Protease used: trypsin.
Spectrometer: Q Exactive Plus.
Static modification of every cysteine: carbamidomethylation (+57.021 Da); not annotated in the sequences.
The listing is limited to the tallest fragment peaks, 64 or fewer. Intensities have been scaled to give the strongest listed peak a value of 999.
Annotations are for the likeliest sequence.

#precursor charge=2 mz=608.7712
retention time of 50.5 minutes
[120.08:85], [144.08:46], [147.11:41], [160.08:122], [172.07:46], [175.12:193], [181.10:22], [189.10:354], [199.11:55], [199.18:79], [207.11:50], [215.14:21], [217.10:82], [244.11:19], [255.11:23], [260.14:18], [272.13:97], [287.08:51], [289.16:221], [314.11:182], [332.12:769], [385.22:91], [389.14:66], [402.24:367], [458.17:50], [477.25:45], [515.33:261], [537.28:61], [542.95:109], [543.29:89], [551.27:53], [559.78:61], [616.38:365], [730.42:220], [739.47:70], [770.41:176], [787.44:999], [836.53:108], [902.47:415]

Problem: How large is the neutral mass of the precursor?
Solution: A neutral mass of 1215.528 Da follows from (m/z − 1.00728) × 2.

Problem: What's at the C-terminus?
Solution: Arginine, i.e. R.

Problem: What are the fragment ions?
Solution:
- y1, 175.12
- y2, 289.16
- y3, 402.24
- y4, 515.33
- y5, 616.38
- y6, 730.42
- y7, 787.44
- y8, 902.47
- y2-NH3, 272.13
- y3-NH3, 385.22
- y7-NH3, 770.41
- b2-H3PO4, 217.10
- b3-H3PO4, 332.12
- b4-H3PO4, 389.14
- a2, 287.08
- prec-H3PO4^2, 559.78
- int. TL, 215.14
- F immonium, 120.08

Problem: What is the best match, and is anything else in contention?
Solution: S[+79.9663]FDGNTLLNR
Probability correct: 99%

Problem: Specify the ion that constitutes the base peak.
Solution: The peak at m/z 787.44 is the ion y7, which here means the last 7 residues (GNTLLNR), charge 1+.

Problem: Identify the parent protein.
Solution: Tyrosine-protein phosphatase non-receptor type 12 (PTPN12, Q05209), residues 449 to 458.

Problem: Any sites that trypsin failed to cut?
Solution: None present.

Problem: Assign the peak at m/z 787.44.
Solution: For m/z 787.44, the assignment is y7: the last 7 residues (GNTLLNR), charge 1+.